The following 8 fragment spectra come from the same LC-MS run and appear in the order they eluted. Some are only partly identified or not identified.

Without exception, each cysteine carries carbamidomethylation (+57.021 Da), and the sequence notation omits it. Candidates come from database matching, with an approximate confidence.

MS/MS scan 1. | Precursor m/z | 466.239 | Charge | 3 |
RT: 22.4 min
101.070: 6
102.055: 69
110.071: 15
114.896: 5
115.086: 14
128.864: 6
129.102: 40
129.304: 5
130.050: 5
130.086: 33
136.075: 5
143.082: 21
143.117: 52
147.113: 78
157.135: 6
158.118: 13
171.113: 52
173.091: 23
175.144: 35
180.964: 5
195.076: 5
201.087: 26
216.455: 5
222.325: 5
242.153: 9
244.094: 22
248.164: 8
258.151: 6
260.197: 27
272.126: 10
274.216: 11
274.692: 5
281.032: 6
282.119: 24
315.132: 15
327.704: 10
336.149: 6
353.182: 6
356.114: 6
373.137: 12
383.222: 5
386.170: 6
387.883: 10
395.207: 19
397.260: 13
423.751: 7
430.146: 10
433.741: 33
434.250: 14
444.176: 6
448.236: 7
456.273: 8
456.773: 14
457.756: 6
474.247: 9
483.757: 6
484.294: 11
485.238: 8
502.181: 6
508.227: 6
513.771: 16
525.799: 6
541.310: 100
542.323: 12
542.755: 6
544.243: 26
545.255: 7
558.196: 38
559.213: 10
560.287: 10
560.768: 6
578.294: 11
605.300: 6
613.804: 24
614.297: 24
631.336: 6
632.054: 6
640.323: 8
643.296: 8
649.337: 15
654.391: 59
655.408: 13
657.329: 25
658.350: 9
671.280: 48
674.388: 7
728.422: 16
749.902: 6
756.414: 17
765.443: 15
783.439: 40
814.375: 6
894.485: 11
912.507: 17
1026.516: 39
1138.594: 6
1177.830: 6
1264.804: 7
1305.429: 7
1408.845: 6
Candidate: VAAENEEIGSHIK
Confidence: high
Modified residues: none
Backbone bonds with an ion: 11 of 12
Fragment annotation: immonium E = 102.055; immonium H = 110.071; y1-18 = 129.102; y1-17 = 130.086; a2 = 143.117; y1 = 147.113; b2 = 171.113; b3 = 242.153; y2 = 260.197; int. AAE = 272.126; int. GSH = 282.119; int. AEN = 315.132; y6^2+ = 327.704; b4-18 = 353.182; int. ENE = 373.137; y7-18^2+ = 383.222; int. AAEN = 386.170; int. IGSH = 395.207; y3 = 397.260; int. AENE = 444.176; y8-17^2+ = 448.236; y4 = 484.294; b5 = 485.238; int. ENEE = 502.181; y9^2+ = 513.771; y5 = 541.310; y10^2+ = 578.294; y11-17^2+ = 605.300; y11^2+ = 613.804; y12-18^2+ = 640.323; y6 = 654.391; y7 = 783.439; y8-18 = 894.485; y9 = 1026.516

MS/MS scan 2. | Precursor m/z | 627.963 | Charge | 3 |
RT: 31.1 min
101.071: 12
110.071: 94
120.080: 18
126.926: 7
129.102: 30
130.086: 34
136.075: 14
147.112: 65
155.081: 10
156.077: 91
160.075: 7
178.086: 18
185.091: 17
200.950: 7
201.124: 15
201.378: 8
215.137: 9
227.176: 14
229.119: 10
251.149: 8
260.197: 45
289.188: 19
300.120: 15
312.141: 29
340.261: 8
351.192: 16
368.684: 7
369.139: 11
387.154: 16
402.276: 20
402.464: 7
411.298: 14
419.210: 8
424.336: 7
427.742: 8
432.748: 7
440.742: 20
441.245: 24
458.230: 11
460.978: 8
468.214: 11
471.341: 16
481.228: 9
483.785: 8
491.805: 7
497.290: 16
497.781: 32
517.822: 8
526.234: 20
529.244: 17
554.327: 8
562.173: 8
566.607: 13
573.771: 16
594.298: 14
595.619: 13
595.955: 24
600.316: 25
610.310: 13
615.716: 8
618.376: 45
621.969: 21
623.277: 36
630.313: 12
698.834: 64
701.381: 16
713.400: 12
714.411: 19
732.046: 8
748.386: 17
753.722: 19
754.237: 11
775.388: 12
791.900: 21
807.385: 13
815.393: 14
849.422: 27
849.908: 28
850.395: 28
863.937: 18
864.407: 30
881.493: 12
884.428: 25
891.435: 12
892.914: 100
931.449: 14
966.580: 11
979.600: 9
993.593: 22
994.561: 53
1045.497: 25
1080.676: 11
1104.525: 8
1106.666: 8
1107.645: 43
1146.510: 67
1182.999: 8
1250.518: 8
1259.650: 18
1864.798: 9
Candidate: PSDSVHITNDDERFLH
Confidence: high
Modified residues: none
Backbone bonds with an ion: 10 of 15
Fragment annotation: immonium H = 110.071; immonium F = 120.080; y1 = 156.077; b2 = 185.091; y2-18 = 251.149; b3 = 300.120; b6^2+ = 312.141; y5^2+ = 351.192; b7^2+ = 368.684; b4-18 = 369.139; b4 = 387.154; b8^2+ = 419.210; b5-18 = 468.214; y9^2+ = 573.771; precursor-18^3+ = 621.969; b6 = 623.277; y10^2+ = 630.313; y11^2+ = 698.834; y5 = 701.381; y15^2+ = 892.914; y9 = 1146.510

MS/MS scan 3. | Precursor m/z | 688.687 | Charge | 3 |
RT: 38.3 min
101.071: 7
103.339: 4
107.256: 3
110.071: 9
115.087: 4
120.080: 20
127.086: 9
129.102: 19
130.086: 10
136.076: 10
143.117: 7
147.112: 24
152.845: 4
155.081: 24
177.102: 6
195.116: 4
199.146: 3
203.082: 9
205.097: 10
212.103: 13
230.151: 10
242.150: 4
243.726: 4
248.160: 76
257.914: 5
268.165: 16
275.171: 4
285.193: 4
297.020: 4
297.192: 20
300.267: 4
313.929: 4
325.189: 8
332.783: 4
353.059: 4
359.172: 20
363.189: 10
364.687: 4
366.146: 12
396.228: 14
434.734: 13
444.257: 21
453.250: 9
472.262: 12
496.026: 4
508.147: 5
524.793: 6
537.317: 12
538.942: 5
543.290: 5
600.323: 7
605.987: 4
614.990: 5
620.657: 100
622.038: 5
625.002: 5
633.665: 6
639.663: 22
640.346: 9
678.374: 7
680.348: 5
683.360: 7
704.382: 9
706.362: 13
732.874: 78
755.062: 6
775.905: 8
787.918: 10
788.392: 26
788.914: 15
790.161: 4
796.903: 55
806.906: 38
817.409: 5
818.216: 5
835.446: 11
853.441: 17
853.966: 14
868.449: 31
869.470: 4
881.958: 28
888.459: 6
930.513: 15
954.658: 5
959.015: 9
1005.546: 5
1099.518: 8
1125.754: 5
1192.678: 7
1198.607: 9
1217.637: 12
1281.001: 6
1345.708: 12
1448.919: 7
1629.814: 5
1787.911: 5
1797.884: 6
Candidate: FGPGLQGGSAGSPARFTIDTK
Confidence: fairly high
Modified residues: none
Backbone bonds with an ion: 10 of 20
Fragment annotation: immonium Q = 101.071; immonium F = 120.080; y1-18 = 129.102; y1-17 = 130.086; y1 = 147.112; a2 = 177.102; b2 = 205.097; int. GPG = 212.103; y2-18 = 230.151; y2 = 248.160; int. PGL = 268.165; int. GPGL = 325.189; b4 = 359.172; y3 = 363.189; int. PGLQ = 396.228; a5 = 444.257; b5 = 472.262; y9^2+ = 524.793; b6 = 600.323; y19^3+ = 620.657; y20^3+ = 639.663; y15^2+ = 732.874; y16-17^2+ = 788.392; y16^2+ = 796.903; y17^2+ = 853.441; y18^2+ = 881.958

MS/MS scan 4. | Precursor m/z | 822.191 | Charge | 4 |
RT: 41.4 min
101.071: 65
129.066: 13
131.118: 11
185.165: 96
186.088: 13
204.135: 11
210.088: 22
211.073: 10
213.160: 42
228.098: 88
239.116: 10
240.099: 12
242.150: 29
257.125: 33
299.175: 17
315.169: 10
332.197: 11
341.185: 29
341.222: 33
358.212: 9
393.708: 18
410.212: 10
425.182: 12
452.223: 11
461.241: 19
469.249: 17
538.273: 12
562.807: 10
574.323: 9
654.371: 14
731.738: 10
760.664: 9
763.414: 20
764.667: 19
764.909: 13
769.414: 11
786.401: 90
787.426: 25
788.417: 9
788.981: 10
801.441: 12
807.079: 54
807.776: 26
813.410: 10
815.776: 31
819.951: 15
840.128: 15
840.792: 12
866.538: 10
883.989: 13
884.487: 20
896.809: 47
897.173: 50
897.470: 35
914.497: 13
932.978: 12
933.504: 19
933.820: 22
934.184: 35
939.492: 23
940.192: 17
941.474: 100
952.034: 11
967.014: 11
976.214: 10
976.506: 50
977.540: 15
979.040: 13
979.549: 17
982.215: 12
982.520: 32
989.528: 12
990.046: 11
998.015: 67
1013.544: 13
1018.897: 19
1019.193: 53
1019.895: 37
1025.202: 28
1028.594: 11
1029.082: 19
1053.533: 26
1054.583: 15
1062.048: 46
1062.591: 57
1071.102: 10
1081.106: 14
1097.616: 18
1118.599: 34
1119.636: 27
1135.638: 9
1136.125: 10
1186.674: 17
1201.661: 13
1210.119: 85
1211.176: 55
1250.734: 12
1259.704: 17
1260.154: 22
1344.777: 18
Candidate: VLQQQGLVPEHVESRPLYSPLQPDIEQGK as its M+1 isotope
Confidence: fairly high
Modified residues: none
Backbone bonds with an ion: 13 of 28
Fragment annotation: immonium Q = 101.071; a2 = 185.165; y2 = 204.135; b2 = 213.160; int. QGL = 299.175; y3-17 = 315.169; y3 = 332.197; b3 = 341.222; y7^2+ = 393.708; y4 = 461.241; y10^2+ = 562.807; y5 = 574.323; b6 = 654.371; y7 = 786.401; y21^3+ = 807.079; y24^3+ = 896.809; y16^2+ = 914.497; y25^3+ = 939.492; y21^2+ = 1210.119

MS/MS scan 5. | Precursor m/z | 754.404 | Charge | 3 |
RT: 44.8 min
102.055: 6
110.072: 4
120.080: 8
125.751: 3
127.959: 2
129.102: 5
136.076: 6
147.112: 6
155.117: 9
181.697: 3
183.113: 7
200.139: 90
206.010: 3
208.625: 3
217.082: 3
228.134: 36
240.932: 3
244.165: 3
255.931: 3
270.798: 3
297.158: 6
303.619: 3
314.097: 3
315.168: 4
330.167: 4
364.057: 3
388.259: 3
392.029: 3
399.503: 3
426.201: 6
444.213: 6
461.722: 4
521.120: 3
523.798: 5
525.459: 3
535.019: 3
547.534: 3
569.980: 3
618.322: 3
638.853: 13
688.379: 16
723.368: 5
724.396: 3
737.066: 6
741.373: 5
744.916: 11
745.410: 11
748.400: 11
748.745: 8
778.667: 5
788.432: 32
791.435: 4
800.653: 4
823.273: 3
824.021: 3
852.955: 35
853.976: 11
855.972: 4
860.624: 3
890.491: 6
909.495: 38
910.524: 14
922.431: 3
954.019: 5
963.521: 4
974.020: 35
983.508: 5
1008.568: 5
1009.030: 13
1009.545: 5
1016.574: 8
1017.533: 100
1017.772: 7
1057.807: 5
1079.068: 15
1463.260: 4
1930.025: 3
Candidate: NLSELESIVTERPQFSRQK
Confidence: high
Modified residues: none
Backbone bonds with an ion: 11 of 18
Fragment annotation: immonium E = 102.055; immonium F = 120.080; y1-18 = 129.102; y1 = 147.112; a2 = 200.139; int. SE = 217.082; b2 = 228.134; b3-18 = 297.158; b3 = 315.168; int. LSE = 330.167; b4-18 = 426.201; b4 = 444.213; y8^2+ = 523.798; y10^2+ = 638.853; y11^2+ = 688.379; y12^2+ = 744.916; precursor-18^3+ = 748.400; y13^2+ = 788.432; y14^2+ = 852.955; y7 = 890.491; y15^2+ = 909.495; y16^2+ = 974.020; y17-17^2+ = 1009.030; y17^2+ = 1017.533; y16-17 = 1930.025

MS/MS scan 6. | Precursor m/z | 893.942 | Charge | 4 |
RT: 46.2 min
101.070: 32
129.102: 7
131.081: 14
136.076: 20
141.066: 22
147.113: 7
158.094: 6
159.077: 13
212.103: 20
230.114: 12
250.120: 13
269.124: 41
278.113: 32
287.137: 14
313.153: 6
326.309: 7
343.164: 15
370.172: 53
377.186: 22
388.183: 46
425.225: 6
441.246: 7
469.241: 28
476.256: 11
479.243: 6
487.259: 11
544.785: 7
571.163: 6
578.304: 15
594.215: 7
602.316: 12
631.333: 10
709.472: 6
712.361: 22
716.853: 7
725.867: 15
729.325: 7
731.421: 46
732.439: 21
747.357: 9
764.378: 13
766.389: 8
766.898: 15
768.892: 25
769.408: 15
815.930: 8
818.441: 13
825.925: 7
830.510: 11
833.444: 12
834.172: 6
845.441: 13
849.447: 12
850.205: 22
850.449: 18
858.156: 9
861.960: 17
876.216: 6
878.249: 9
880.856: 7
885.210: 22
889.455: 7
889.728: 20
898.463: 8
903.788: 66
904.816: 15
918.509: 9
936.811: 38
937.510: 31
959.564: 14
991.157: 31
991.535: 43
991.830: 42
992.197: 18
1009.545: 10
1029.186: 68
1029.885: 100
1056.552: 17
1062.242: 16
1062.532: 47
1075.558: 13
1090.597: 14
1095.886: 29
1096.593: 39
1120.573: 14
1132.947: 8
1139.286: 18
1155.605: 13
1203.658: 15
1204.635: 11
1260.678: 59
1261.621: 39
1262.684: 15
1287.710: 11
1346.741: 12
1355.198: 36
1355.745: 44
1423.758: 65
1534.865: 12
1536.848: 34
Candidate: GTQTVN[Deamidated]YVPSREGPYSISVLYGDEEVPRSPFK
Confidence: medium
Other contenders: GTQTVNYVPSREGPYSISVLYGDEEVPRSPFK as its M+1 isotope - very low
The extra dalton could be deamidation or an isotope peak.
Fragment annotation under the best match: immonium Q = 101.070; y1-18 = 129.102; a2 = 131.081; immonium Y = 136.076; b2-18 = 141.066; y1 = 147.113; b2 = 159.077; b3-18 = 269.124; b3 = 287.137; b4-18 = 370.172; b4 = 388.183; b5-18 = 469.241; b5 = 487.259; y9^2+ = 544.785; y6 = 731.421; y13^2+ = 768.892; precursor-18^4+ = 889.455; y24^3+ = 903.788; y25^3+ = 936.811; y26^3+ = 991.157; y28^3+ = 1062.532; b20^2+ = 1075.558; y20^2+ = 1120.573; y24^2+ = 1355.198

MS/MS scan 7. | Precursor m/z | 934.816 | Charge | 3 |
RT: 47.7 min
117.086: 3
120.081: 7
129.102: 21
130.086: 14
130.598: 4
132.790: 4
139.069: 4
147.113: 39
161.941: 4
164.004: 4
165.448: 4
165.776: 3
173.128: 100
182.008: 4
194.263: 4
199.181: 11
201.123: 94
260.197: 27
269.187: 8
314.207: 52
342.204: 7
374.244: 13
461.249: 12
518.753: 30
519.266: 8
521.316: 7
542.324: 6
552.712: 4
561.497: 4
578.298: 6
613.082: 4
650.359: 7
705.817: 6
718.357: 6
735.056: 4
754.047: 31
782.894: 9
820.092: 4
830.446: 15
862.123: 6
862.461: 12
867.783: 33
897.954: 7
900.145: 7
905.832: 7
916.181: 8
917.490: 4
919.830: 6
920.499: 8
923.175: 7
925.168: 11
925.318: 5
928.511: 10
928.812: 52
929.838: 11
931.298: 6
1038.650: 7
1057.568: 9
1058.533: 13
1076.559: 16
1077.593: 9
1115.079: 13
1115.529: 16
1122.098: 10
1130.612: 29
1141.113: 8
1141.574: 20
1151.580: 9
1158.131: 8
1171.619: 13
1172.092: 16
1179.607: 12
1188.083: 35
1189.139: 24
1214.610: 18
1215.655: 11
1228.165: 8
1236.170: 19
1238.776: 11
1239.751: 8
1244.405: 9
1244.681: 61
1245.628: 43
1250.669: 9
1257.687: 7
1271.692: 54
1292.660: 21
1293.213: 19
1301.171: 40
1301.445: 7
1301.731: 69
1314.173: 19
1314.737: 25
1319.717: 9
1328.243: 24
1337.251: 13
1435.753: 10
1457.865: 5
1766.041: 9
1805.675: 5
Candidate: SIIIDGQRLLEQGQVDDRDEFNLK as its M+1 isotope
Confidence: fairly high
Modified residues: none
Backbone bonds with an ion: 12 of 23
Fragment annotation: immonium F = 120.081; y1-18 = 129.102; y1-17 = 130.086; y1 = 147.113; a2 = 173.128; b2 = 201.123; y2 = 260.197; b3 = 314.207; int. IID = 342.204; y3 = 374.244; y7^2+ = 461.249; y8^2+ = 518.753; y4 = 521.316; b5 = 542.324; y5 = 650.359; y12^2+ = 718.357; y22^3+ = 867.783; precursor-17^3+ = 928.812; b19^2+ = 1076.559; y20^2+ = 1188.083; b21^2+ = 1214.610; y22-17^2+ = 1292.660; y22^2+ = 1301.171

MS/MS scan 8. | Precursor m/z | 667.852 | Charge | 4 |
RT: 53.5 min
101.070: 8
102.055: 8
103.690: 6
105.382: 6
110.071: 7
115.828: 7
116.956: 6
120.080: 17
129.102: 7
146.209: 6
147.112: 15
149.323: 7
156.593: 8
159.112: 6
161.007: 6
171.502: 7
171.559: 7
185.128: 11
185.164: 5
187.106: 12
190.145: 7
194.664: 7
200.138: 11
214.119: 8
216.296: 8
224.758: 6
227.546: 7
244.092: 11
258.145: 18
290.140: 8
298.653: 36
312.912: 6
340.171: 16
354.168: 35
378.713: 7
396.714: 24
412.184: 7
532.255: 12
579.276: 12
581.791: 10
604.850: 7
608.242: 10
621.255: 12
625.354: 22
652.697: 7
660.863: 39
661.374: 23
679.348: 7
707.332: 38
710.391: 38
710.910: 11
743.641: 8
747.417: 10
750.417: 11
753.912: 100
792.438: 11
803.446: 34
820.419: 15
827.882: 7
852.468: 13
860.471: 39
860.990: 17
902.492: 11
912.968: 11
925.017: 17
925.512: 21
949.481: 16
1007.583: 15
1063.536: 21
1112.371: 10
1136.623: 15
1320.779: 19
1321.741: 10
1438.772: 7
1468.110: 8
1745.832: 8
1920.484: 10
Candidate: FRQM[Oxidation]QLENVSVALEFLDRESIK
Confidence: fairly high
Modified residues: oxidation on M4
Backbone bonds with an ion: 10 of 21
Fragment annotation: immonium Q = 101.070; immonium E = 102.055; immonium F = 120.080; y1-18 = 129.102; y1 = 147.112; int. SVA = 258.145; b4^2+ = 290.140; b5^2+ = 354.168; b8^2+ = 532.255; b4 = 579.276; b9^2+ = 581.791; y10^2+ = 625.354; y11^2+ = 660.863; b5 = 707.332; y12^2+ = 710.391; y13^2+ = 753.912; y14^2+ = 803.446; b6 = 820.419; y7 = 860.471

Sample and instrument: The biological source of the sample is Homo sapiens. MS2 fragmentation method: HCD.